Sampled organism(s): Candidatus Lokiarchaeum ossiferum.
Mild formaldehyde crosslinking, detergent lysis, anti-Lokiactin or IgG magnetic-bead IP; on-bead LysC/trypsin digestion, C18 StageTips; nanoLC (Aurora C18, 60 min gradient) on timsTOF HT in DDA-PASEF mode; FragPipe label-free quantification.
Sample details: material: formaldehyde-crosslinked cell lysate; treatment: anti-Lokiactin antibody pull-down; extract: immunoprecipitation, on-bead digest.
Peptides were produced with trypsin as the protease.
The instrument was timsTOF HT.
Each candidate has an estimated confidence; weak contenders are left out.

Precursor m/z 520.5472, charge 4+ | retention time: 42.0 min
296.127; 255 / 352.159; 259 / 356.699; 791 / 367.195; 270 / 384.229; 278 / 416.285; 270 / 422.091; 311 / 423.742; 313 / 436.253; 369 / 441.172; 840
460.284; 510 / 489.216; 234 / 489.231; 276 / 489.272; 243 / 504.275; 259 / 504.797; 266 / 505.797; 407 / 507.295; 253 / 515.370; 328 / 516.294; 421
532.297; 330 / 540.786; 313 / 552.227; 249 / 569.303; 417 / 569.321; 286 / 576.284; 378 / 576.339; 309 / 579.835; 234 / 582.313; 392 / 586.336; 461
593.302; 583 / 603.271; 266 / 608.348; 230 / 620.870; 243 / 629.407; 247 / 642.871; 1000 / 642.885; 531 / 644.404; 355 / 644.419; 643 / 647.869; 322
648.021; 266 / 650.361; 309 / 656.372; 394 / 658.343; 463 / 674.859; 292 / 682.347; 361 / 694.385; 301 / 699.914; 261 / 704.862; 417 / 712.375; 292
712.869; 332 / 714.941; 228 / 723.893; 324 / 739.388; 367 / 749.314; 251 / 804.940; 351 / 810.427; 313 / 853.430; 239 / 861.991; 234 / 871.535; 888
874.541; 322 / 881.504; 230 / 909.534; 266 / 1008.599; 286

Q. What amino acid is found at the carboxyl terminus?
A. That is lysine (K).

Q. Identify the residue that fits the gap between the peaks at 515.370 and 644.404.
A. Gap: 129.034 | Match: glutamate (E) | Residue mass: 129.043

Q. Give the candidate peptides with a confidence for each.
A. IKDPNNLIYHNLEVLRK (99%)

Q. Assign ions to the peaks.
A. 436.25: b4-H2O, 441.17: int DPNN, 504.80: y8 2+, 515.37: y4, 516.29: prec-NH3 4+, 586.34: y9 2+, 642.87: y10 2+, 644.40: y5, 682.35: b6, 804.94: y13-NH3 2+, 861.99: y14 2+, 871.54: y7, 1008.60: y8